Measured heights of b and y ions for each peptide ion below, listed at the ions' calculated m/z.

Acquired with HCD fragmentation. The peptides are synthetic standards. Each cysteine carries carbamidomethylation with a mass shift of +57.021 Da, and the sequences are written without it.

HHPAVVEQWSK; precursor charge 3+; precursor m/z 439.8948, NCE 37
138.066[1] "b2++"
147.113[9] "y1"
222.111[8] "b4++"
234.145[20] "y2"
271.645[1] "b5++"
275.125[100] "b2"
372.178[3] "b3"
420.224[18] "y3"
443.215[25] "b4"
542.283[14] "b5"
548.283[4] "y4"
641.352[2] "b6"
677.325[10] "y5"
770.394[1] "b7"
776.394[6] "y6"
875.462[1] "y7"

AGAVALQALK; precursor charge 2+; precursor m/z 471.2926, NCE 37
129.066[60] "b2"
147.113[22] "y1"
200.103[100] "b3"
260.197[20] "y2"
286.692[1] "y5++"
299.171[15] "b4"
322.211[1] "y6++"
331.234[35] "y3"
370.208[5] "b5"
371.745[1] "y7++"
459.293[17] "y4"
483.293[7] "b6"
572.377[25] "y5"
611.351[1] "b7"
643.414[58] "y6"
682.388[1] "b8"
742.482[14] "y7"
813.519[3] "y8"
870.541[4] "y9"

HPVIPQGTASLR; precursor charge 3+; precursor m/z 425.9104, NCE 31
175.119[44] "y1"
235.119[31] "b2"
334.187[24] "b3"
375.235[21] "y3"
446.272[34] "y4"
447.271[100] "b4"
544.324[7] "b5"
547.320[19] "y5"
604.341[69] "y6"
732.400[6] "y7"

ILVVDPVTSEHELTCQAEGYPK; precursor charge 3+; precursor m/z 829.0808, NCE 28
147.113[6] "y1"
227.175[95] "b2"
244.166[37] "y2"
326.244[24] "b3"
407.229[3] "y3"
464.250[13] "y4"
540.339[2] "b5"
593.293[2] "y5"
660.346[8] "b12++"
664.330[2] "y6"
716.830[2] "y12++"
824.867[6] "y14++"
875.391[16] "y15++"
924.925[2] "y16++"
952.419[7] "y8"
973.452[100] "y17++"
1030.965[45] "y18++"
1053.467[10] "y9"
1080.499[47] "y19++"
1130.034[59] "y20++"
1166.551[8] "y10"
1186.576[10] "y21++"
1295.594[8] "y11"
1319.684[8] "b12"
1432.653[8] "y12"
1648.727[3] "y14"

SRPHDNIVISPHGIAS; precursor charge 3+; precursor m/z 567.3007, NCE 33
106.050[5] "y1"
177.087[4] "y2"
239.630[5] "b4++"
244.140[5] "b2"
297.143[22] "b5++"
354.165[100] "b6++"
391.214[1] "y8++"
410.707[53] "b7++"
440.748[1] "y9++"
460.241[17] "b8++"
478.252[8] "b4"
484.251[11] "y5"
516.783[4] "b9++"
560.299[6] "b10++"
581.304[22] "y6"
593.279[9] "b5"
608.825[2] "b11++"
668.336[11] "y7"
705.865[4] "b13++"
707.322[21] "b6"
762.408[1] "b14++"
781.420[16] "y8"
820.406[12] "b7"
880.489[10] "y9"
919.474[6] "b8"
993.573[1] "y10"
1032.558[1] "b9"
1119.591[1] "b10"

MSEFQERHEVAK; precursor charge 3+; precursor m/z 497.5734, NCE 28
147.113[5] "y1"
218.150[3] "y2"
219.080[6] "b2"
434.735[3] "y7++"
498.765[2] "y8++"
572.299[11] "y9++"
636.820[29] "y10++"
672.804[2] "b11++"
680.336[100] "y11++"

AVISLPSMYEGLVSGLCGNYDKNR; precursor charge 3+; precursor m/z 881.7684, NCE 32
171.113[89] "b2"
175.119[36] "y1"
284.197[40] "b3"
289.162[13] "y2"
371.229[50] "b4"
417.257[36] "y3"
841.402[21] "y15++"
1026.442[24] "y8"
1031.970[17] "y18++"
1080.496[100] "y19++"
1180.554[16] "y21++"
1196.548[44] "y10"
1283.580[86] "y11"
1382.648[37] "y12"
1552.754[30] "y14"
1681.796[14] "y15"

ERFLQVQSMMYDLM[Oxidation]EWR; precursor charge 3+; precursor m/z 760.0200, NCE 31
175.119[37] "y1"
286.151[5] "b2"
337.685[22] "b5++"
361.198[41] "y2"
375.684[4] "y5++"
387.219[14] "b6++"
433.219[4] "b3"
451.248[3] "b7++"
490.241[29] "y3"
494.764[44] "b8++"
514.729[6] "y7++"
546.303[25] "b4"
580.249[6] "y8++"
625.805[5] "b10++"
637.276[37] "y4"
674.362[85] "b5"
750.360[38] "y5"
773.430[52] "b6"
865.387[72] "y6"
901.489[33] "b7"
988.521[43] "b8"
1028.451[100] "y7"
1119.562[44] "b9"
1159.491[50] "y8"
1250.602[20] "b10"
1290.532[13] "y9"
1377.564[21] "y10"

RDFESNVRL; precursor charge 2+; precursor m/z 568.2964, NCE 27
132.102[7] "y1"
272.135[42] "b2"
288.203[4] "y2"
318.143[2] "b5++"
375.164[2] "b6++"
387.271[7] "y3"
419.204[4] "b3"
424.698[3] "b7++"
501.314[4] "y4"
502.749[100] "b8++"
548.246[47] "b4"
588.346[45] "y5"
635.278[9] "b5"
717.389[6] "y6"
749.321[39] "b6"
848.390[27] "b7"
864.457[39] "y7"
979.484[25] "y8"

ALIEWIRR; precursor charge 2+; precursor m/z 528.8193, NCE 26
175.119[100] "y1"
185.128[41] "b2"
298.213[22] "b3"
315.695[33] "y4++"
331.220[7] "y2"
380.217[7] "y5++"
427.255[18] "b4"
436.759[47] "y6++"
444.304[8] "y3"
493.301[7] "y7++"
630.383[30] "y4"
759.426[30] "y5"
882.520[76] "b7"

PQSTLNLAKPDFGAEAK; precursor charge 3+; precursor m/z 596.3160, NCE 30
147.113[28] "y1"
218.150[26] "y2"
226.119[44] "b2"
313.151[10] "b3"
414.198[6] "b4"
417.703[19] "y8++"
475.251[5] "y5"
481.751[15] "y9++"
517.269[4] "y10++"
527.282[6] "b5"
573.811[5] "y11++"
583.314[4] "b11++"
622.320[22] "y6"
630.833[13] "y12++"
641.325[19] "b6"
687.375[7] "y13++"
737.346[12] "y7"
737.899[11] "y14++"
754.409[14] "b7"
781.415[82] "y15++"
785.399[8] "b15++"
825.446[13] "b8"
834.399[100] "y8"
845.444[29] "y16++"
962.494[16] "y9"
1033.531[16] "y10"
1146.615[6] "y11"

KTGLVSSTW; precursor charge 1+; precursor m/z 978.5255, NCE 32
205.097[12] "y1"
230.150[10] "b2"
306.145[23] "y2"
400.255[33] "b4"
480.209[11] "y4"
499.324[100] "b5"
586.356[43] "b6"
673.388[44] "b7"
774.436[50] "b8"